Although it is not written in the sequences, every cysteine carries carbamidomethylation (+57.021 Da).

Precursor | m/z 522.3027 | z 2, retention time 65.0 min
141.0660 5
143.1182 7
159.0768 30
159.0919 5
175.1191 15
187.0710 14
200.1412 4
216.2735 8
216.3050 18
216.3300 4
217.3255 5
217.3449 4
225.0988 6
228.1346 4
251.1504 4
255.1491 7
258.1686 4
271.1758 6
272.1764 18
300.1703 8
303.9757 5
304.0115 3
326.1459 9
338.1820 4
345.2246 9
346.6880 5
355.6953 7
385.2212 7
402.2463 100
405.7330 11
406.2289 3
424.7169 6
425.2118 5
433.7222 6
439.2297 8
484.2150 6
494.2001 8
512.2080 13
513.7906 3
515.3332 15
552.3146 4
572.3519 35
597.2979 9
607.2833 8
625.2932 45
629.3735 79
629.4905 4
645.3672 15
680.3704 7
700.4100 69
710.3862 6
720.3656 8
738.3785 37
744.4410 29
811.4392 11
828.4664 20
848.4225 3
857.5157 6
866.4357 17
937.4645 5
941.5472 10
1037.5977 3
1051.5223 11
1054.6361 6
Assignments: y1 (175.12), y3 (402.25), y6 (645.37), y7 (744.44), y8 (857.52), b2 (300.17), y3-NH3 (385.22), a2 (272.18), precursor-NH3++ (513.79), immonium W (159.09)
Top hit: WLVGSVVQR
Conf.: confident, 98%
Alternative assignments: none
Error: -1.5 ppm
Share of listed intensity explained: 24%
Cleavages seen: 5 of 8
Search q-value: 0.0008
Protein: Gamma-aminobutyric acid receptor subunit beta-2 (gabrb2a, A4FUK8)
Position in protein: 359-367
Taxon: Danio rerio
Another precursor seems to contribute: DATSHLIQAGGLGGLR/3 at m/z 522.62, with b2 (187.07), y3 (345.22), b5 (512.21), y5 (515.33), y6 (572.35), b6 (625.29), y7 (629.37), y8 (700.41), b7 (738.38), y9 (828.47), b8 (866.44), y10 (941.55), b11 (1051.52), y11 (1054.64)

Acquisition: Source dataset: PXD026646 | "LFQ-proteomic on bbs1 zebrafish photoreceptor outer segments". The sample was taken from Danio rerio. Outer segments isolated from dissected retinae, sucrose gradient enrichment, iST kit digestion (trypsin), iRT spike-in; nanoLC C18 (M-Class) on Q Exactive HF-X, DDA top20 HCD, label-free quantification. Sample details: material: photoreceptor outer segments (retina); genotype: bbs1 knockout; time: adult, 5 months; extract: sucrose gradient enriched outer segments. The enzyme used for digestion was trypsin. Method used for fragmentation: HCD.